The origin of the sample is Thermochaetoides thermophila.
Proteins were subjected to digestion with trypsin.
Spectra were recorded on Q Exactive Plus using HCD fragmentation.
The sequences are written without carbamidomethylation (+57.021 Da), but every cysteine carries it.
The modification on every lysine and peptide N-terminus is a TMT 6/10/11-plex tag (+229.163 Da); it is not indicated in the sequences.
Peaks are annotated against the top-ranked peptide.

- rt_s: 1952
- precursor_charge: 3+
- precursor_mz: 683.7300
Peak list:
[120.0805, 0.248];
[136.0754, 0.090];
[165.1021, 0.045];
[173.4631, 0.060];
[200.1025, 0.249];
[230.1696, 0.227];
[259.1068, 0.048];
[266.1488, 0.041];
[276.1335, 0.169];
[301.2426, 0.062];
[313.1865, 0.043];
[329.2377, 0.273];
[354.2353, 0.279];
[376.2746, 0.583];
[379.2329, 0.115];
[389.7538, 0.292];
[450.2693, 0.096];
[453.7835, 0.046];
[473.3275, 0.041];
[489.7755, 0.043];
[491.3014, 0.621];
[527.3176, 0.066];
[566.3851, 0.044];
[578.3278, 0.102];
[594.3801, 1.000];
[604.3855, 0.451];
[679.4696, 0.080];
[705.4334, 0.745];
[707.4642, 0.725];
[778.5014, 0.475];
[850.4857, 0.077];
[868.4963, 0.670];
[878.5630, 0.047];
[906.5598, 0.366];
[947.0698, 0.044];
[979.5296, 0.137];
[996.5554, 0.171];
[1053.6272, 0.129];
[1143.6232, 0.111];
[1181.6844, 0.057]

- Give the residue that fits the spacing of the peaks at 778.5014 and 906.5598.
  Subtraction gives 128.0584, which matches the residue mass of glutamine (Q) (128.0586).

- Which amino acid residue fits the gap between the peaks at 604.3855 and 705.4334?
  That is a gap of 101.0479, so it matches threonine (T) (residue mass 101.0477).

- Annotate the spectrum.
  {"376.2746": "y1", "491.3014": "y2", "604.3855": "y3", "705.4334": "y4", "868.4963": "y5", "996.5554": "y6", "1143.6232": "y7", "329.2377": "b1", "594.3801": "b4", "707.4642": "b5", "778.5014": "b6", "906.5598": "b7", "1053.6272": "b8", "1181.6844": "b9", "850.4857": "y5-H2O", "979.5296": "y6-NH3", "489.7755": "y6-H2O^2", "301.2426": "a1", "566.3851": "a4", "679.4696": "a5", "878.5630": "a7", "200.1025": "internal-AQ", "266.1488": "internal-PPA", "276.1335": "internal-QF", "313.1865": "internal-IAQ", "379.2329": "internal-PPAI", "450.2693": "internal-PPAIA", "578.3278": "internal-PPAIAQ", "120.0805": "immonium F", "136.0754": "immonium Y", "230.1696": "whole tag"}

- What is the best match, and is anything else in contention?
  {"VPPAIAQFQYTLDK": 0.99}

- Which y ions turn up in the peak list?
  y1, y2, y3, y4, y5, y6 and y7.

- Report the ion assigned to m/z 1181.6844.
  The ion at m/z 1181.6844 is b9, corresponding to the first 9 residues (VPPAIAQFQ), charge 1+.

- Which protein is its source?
  60S ribosomal protein L8 (CTHT_0042550, G0SAJ9, Chaetomium thermophilum), residues 74 to 87.